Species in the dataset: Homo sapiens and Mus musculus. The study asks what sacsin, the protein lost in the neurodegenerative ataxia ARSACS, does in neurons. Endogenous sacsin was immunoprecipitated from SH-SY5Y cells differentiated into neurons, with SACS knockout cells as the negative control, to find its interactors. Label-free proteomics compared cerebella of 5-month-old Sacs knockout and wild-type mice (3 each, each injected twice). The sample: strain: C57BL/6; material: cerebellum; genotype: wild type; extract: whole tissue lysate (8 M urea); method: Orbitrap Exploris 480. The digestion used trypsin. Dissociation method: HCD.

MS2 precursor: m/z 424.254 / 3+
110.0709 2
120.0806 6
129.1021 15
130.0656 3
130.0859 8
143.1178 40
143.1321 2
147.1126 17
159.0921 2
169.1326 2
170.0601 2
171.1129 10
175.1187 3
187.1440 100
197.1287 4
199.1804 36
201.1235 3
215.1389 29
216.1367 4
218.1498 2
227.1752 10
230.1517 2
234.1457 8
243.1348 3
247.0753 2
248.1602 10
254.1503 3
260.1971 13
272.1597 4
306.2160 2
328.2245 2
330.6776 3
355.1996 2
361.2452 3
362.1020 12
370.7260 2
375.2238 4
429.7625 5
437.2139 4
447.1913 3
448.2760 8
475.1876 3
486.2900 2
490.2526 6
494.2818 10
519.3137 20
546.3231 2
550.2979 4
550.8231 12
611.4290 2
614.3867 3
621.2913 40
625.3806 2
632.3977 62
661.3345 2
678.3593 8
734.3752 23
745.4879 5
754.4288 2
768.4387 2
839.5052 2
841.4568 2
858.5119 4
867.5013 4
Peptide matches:
  GLLEAGRQLVSK: probable
Mods: none
Calculated monoisotopic mass: 1269.7405 Da
Matched intensity: 30%
Bond coverage: 5 of 11
Species: Mus musculus
Precursor neutral mass: 1269.740 Da
Residues the ladder does not order: G1-L2, A5-V10
Ion assignments:
| m/z | ion |
|---|---|
| 129.1021 | y1-H2O |
| 130.0859 | y1-NH3 |
| 143.1178 | a2 |
| 147.1126 | y1 |
| 171.1129 | b2 |
| 215.1389 | y4-NH3++ |
| 216.1367 | y2-H2O |
| 234.1457 | y2 |
| 429.7625 | y8++ |
| 494.2818 | y9++ |
| 519.3137 | b10++ |
| 550.8231 | y10++ |
| 858.5119 | y8 |